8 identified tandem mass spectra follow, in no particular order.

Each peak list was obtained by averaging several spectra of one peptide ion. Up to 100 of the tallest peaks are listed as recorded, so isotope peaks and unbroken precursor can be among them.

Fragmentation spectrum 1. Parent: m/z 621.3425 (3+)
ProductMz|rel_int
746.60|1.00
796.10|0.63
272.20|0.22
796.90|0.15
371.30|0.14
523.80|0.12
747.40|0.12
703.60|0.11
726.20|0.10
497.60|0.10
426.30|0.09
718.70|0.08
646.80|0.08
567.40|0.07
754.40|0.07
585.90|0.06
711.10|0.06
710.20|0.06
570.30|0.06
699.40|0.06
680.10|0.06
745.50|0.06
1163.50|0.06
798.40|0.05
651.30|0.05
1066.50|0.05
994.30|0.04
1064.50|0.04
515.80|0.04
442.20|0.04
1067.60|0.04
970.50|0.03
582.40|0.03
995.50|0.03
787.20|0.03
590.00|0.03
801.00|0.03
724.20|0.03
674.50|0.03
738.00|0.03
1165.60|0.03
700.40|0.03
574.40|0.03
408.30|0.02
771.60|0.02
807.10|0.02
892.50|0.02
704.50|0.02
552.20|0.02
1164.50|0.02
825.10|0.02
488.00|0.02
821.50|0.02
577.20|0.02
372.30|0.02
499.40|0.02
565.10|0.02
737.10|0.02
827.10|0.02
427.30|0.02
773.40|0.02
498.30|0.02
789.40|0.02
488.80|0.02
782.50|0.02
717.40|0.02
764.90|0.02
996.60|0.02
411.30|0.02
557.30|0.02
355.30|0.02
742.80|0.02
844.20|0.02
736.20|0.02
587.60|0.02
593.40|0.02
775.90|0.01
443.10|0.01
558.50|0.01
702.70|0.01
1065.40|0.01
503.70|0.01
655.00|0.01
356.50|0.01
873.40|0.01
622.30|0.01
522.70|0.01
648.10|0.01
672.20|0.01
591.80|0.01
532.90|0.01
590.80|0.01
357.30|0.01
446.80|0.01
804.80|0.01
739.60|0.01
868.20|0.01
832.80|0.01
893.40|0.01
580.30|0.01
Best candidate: SGPLAPVQAATAVEQAVPR (99%)
PTMs: none
Peak labels:
* 272.20 = y2
* 371.30 = y3
* 372.30 = y3 iso1
* 408.30 = b5-18
* 426.30 = b5
* 427.30 = b5 iso1
* 442.20 = y4
* 443.10 = y4 iso1
* 497.60 = b11^2+
* 523.80 = b12-18^2+
* 570.30 = y5
* 582.40 = b13^2+
* 699.40 = y6
* 700.40 = y6 iso1
* 746.60 = b16^2+
* 754.40 = y15^2+
* 796.10 = b17^2+
* 798.40 = y7
* 821.50 = b9
* 892.50 = b10
* 893.40 = b10 iso1
* 970.50 = y9
* 1064.50 = b12
* 1065.40 = b12 iso1

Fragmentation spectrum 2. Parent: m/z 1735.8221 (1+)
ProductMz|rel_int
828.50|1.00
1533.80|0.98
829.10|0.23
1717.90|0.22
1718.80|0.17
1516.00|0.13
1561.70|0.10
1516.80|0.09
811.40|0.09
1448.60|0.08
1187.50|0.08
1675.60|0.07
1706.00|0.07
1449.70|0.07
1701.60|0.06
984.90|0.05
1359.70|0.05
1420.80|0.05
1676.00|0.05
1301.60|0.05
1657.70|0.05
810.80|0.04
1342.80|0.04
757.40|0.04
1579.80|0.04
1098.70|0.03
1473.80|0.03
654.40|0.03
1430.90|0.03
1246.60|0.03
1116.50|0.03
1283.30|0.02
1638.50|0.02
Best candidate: SDFAQMLDAHANFLR (99%)
PTMs: none
Peak labels:
* 811.40 = y7-17
* 828.50 = y7
* 1116.50 = b10
* 1187.50 = b11
* 1448.60 = b13
* 1449.70 = b13 iso1
* 1533.80 = y13
* 1561.70 = b14
* 1717.90 = parent-18

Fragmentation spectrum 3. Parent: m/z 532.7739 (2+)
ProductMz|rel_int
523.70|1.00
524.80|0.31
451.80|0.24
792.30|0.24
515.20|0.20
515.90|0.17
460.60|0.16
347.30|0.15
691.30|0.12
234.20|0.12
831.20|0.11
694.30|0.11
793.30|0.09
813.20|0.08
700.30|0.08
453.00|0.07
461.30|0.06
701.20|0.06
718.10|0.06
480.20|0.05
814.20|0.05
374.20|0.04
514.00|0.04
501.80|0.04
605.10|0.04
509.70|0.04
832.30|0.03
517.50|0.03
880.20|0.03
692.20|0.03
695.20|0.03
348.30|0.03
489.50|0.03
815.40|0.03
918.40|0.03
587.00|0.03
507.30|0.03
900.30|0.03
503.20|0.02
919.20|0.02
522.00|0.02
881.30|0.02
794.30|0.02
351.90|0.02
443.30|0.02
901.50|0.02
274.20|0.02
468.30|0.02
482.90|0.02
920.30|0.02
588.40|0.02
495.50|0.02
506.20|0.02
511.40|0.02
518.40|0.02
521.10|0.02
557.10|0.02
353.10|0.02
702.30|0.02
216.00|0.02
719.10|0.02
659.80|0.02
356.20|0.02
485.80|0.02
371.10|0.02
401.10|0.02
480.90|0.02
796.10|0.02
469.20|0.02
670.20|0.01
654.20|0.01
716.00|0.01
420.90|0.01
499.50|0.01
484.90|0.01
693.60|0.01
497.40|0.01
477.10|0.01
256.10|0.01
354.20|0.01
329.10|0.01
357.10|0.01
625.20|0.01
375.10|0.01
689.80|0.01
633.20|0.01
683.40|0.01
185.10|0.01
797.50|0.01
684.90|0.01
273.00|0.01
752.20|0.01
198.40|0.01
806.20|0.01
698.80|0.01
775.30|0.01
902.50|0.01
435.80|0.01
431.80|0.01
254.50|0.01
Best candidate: SGQTC(cam)ALLSK (99%)
PTMs: carbamidomethylation on C5
Peak labels:
* 234.20 = y2
* 347.30 = y3
* 374.20 = b4
* 375.10 = b4 iso1
* 443.30 = y4-17
* 451.80 = y8-18^2+
* 460.60 = y8^2+
* 523.70 = parent-18^2+
* 605.10 = b6
* 691.30 = y6
* 692.20 = y6 iso1
* 700.30 = b7-18
* 718.10 = b7
* 719.10 = b7 iso1
* 792.30 = y7
* 793.30 = y7 iso1
* 813.20 = b8-18
* 831.20 = b8
* 832.30 = b8 iso1
* 900.30 = b9-18
* 918.40 = b9

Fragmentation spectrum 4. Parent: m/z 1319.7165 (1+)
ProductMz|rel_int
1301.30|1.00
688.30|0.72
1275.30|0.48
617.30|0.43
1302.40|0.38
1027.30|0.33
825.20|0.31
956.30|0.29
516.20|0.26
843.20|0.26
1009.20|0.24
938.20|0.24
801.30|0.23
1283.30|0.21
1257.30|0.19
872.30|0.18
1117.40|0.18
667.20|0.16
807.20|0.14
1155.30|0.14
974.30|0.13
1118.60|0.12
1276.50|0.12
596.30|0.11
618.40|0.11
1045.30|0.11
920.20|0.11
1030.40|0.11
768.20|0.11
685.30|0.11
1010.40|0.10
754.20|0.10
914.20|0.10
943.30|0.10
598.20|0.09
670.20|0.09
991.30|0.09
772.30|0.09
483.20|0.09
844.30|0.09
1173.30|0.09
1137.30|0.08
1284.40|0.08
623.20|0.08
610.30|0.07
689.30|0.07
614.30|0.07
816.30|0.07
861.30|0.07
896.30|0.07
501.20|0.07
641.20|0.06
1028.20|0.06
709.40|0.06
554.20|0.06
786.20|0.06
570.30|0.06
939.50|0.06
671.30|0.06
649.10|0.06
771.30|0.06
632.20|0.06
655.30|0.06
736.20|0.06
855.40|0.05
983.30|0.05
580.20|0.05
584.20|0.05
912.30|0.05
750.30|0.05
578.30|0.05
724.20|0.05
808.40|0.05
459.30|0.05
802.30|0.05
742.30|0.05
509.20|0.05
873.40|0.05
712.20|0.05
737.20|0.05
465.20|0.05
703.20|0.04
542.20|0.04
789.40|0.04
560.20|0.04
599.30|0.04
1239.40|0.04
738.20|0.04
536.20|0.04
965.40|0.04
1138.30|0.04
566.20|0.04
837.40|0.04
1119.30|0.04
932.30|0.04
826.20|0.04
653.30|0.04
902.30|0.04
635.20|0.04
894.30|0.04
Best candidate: TTSSAAIATGLAQK (99%)
PTMs: none
Peak labels:
* 516.20 = y5
* 617.30 = y6
* 618.40 = y6 iso1
* 670.20 = y7-18
* 685.30 = b8-18
* 688.30 = y7
* 689.30 = y7 iso1
* 801.30 = y8
* 802.30 = y8 iso1
* 843.20 = b10-18
* 844.30 = b10-18 iso1
* 872.30 = y9
* 873.40 = y9 iso1
* 943.30 = y10
* 956.30 = b11-18
* 974.30 = b11
* 1027.30 = b12-18
* 1028.20 = b12-18 iso1
* 1030.40 = y11
* 1045.30 = b12
* 1117.40 = y12
* 1118.60 = y12 iso1
* 1155.30 = b13-18
* 1173.30 = b13
* 1301.30 = parent-18

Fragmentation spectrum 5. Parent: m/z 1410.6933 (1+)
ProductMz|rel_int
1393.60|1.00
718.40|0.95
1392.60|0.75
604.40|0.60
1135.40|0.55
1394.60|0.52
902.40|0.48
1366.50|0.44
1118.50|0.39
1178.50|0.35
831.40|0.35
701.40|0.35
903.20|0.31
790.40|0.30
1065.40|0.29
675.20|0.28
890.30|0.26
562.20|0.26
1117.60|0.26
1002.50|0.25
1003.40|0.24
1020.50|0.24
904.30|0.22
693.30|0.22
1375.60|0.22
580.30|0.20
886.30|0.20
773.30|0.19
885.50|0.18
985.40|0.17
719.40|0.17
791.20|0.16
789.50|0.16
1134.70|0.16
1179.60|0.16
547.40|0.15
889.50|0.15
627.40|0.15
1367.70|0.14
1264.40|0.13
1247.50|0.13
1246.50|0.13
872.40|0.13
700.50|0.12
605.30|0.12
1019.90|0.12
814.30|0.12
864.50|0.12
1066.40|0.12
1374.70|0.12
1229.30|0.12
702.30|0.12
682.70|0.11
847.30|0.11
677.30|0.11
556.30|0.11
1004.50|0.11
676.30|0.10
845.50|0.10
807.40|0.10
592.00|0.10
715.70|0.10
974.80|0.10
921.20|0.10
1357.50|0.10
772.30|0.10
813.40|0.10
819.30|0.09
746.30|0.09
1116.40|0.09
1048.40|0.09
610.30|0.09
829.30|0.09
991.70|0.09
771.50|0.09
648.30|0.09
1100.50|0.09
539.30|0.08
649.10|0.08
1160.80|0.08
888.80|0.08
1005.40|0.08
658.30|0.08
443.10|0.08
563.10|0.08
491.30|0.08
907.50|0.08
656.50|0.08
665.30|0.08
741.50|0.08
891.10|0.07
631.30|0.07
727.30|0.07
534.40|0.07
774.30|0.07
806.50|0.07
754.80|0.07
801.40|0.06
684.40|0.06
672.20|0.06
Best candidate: TMLYAINGGVDEK (99%)
PTMs: none
Peak labels:
* 580.30 = b5
* 604.40 = y6
* 605.30 = y6 iso1
* 675.20 = b6-18
* 676.30 = b6-18 iso1
* 693.30 = b6
* 701.40 = y7-17
* 702.30 = y7-17 iso1
* 718.40 = y7
* 719.40 = y7 iso1
* 807.40 = b7
* 813.40 = y8-18
* 831.40 = y8
* 864.50 = b8
* 902.40 = y9
* 1002.50 = b10-18
* 1020.50 = b10
* 1065.40 = y10
* 1066.40 = y10 iso1
* 1117.60 = b11-18
* 1118.50 = b11-17
* 1135.40 = b11
* 1178.50 = y11
* 1179.60 = y11 iso1
* 1246.50 = b12-18
* 1264.40 = b12
* 1392.60 = parent-18
* 1393.60 = parent-17

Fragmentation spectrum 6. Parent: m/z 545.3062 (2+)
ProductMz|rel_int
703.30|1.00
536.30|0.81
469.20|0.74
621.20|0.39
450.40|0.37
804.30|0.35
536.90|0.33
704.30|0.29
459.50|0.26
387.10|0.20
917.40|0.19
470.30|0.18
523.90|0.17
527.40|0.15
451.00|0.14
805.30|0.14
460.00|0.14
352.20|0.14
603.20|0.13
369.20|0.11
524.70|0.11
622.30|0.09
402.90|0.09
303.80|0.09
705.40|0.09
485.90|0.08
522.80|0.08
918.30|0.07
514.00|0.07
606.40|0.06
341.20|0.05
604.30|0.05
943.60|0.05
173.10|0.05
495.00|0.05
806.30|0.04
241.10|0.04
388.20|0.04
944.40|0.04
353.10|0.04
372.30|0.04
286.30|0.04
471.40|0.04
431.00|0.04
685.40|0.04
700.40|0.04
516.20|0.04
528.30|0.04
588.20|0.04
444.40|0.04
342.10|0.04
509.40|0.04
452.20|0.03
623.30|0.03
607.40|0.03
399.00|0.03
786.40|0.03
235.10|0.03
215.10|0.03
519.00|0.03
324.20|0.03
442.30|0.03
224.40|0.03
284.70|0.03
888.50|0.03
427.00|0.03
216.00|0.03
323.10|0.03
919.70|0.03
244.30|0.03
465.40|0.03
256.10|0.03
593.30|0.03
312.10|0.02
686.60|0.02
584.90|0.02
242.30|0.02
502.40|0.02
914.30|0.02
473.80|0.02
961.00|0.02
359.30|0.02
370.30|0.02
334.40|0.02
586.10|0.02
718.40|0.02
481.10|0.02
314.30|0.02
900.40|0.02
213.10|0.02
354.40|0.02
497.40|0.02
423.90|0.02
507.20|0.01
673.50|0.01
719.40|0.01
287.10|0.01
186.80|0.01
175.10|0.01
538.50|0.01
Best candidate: TALTPHPPQK (99%)
PTMs: none
Peak labels:
* 173.10 = b2
* 303.80 = y5^2+
* 352.20 = y6^2+
* 369.20 = b4-18
* 370.30 = b4-18 iso1
* 387.10 = b4
* 388.20 = b4 iso1
* 402.90 = y7^2+
* 450.40 = y8-18^2+
* 459.50 = y8^2+
* 469.20 = y4
* 470.30 = y4 iso1
* 536.30 = parent-18^2+
* 603.20 = b6-18
* 604.30 = b6-18 iso1
* 621.20 = b6
* 622.30 = b6 iso1
* 703.30 = y6
* 704.30 = y6 iso1
* 718.40 = b7
* 719.40 = b7 iso1
* 786.40 = y7-18
* 804.30 = y7
* 805.30 = y7 iso1
* 917.40 = y8
* 918.30 = y8 iso1

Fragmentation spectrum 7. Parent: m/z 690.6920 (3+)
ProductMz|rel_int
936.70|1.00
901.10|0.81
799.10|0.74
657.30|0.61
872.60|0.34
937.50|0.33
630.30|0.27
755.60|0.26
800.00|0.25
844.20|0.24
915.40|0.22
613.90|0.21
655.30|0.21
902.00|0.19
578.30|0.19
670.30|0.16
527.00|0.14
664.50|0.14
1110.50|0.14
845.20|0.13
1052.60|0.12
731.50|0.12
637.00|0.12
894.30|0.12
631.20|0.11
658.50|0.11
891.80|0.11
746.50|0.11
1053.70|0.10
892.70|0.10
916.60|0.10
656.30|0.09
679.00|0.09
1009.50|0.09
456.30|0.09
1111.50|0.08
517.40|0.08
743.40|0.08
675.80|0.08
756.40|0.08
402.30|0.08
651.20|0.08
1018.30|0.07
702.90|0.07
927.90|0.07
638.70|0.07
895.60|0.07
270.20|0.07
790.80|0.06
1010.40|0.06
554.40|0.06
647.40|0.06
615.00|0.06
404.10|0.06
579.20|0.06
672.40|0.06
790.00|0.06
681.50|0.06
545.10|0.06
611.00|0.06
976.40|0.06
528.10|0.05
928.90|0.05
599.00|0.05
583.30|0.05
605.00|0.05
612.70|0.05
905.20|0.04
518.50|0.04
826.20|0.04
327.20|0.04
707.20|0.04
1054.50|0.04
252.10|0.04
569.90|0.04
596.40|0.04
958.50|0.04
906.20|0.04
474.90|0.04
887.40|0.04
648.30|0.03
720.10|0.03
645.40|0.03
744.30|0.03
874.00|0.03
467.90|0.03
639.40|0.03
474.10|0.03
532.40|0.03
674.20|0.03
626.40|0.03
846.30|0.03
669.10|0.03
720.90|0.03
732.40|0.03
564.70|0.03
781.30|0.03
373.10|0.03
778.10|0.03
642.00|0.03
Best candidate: TPAGFSSEQIHATLVENLR (99%)
PTMs: none
Peak labels:
* 252.10 = b3-18
* 327.20 = b4
* 402.30 = y3
* 456.30 = b5-18
* 474.10 = b5
* 527.00 = y9^2+
* 578.30 = b11^2+
* 583.30 = y10^2+
* 613.90 = b12^2+
* 630.30 = y5
* 631.20 = y5 iso1
* 647.40 = y11^2+
* 655.30 = b13-18^2+
* 657.30 = y18^3+
* 664.50 = b13^2+
* 743.40 = y6
* 744.30 = y6 iso1
* 746.50 = y13-18^2+
* 755.60 = y13^2+
* 799.10 = y14^2+
* 844.20 = y7
* 845.20 = y7 iso1
* 872.60 = y15^2+
* 891.80 = b17^2+ or y16-18^2+
* 901.10 = y16^2+
* 905.20 = b9
* 915.40 = y8
* 916.60 = y8 iso1
* 936.70 = y17^2+
* 1018.30 = b10
* 1052.60 = y9
* 1053.70 = y9 iso1

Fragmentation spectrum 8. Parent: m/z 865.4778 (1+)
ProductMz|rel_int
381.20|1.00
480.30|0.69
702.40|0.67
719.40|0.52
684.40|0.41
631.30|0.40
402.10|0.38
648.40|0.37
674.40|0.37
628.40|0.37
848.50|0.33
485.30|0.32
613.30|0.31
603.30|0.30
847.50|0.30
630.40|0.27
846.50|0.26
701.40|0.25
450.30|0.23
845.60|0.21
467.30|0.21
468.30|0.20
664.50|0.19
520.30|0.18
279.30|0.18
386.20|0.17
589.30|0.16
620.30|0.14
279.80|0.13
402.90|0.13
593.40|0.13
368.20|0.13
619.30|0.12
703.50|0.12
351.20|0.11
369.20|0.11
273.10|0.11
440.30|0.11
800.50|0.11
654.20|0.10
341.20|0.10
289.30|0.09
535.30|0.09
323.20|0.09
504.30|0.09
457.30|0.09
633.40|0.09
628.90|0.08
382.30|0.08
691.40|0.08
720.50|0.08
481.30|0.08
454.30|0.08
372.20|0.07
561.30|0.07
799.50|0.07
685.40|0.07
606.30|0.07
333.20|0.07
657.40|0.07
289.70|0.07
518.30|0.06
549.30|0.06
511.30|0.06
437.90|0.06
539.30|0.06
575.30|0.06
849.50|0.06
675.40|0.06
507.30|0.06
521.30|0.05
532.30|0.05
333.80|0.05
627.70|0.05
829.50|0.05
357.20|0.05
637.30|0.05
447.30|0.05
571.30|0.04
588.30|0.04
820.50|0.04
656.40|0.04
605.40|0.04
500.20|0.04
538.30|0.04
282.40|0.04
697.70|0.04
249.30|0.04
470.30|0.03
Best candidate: SNAIVYAK (99%)
PTMs: none
Peak labels:
* 273.10 = b3
* 368.20 = b4-18
* 381.20 = y3
* 382.30 = y3 iso1
* 386.20 = b4
* 457.30 = a5
* 467.30 = b5-18
* 480.30 = y4
* 481.30 = y4 iso1
* 485.30 = b5
* 593.40 = y5
* 630.40 = b6-18
* 631.30 = b6-17
* 648.40 = b6
* 664.50 = y6
* 691.40 = a7
* 701.40 = b7-18
* 702.40 = b7-17
* 703.50 = b7-17 iso1
* 719.40 = b7
* 720.50 = b7 iso1
* 847.50 = parent-18
* 848.50 = parent-17

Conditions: The analysed material came from Escherichia coli. Fragmentation mode: CID. Low-resolution MS/MS; allow 0.5 m/z on fragment masses.